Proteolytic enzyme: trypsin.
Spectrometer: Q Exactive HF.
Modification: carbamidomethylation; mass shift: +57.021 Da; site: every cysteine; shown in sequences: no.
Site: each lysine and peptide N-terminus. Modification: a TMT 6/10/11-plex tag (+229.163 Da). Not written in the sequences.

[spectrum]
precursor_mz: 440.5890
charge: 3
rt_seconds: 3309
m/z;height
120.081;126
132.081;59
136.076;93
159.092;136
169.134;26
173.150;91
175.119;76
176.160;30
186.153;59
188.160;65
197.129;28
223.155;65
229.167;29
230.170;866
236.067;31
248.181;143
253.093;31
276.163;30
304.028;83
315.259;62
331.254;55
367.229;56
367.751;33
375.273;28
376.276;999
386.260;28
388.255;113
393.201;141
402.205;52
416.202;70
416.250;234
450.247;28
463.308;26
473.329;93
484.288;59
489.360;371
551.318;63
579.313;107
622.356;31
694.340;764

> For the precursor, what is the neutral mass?
1318.745 Da, calculated as (m/z − 1.00728) × 3.

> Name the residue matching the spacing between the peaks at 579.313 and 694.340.
The residue mass of aspartate (D) is 115.027, which matches the gap of 115.027.

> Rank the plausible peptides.
AFMDHLK
Match probability: 0.90

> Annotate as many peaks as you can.
imm F 120.081
whole tag 230.170
int(DH) 253.093
y(1) 376.276
b(5)^2 416.202
y(2) 489.360
a(3) 551.318
b(3) 579.313
b(4) 694.340

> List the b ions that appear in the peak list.
b3, b4 and b5.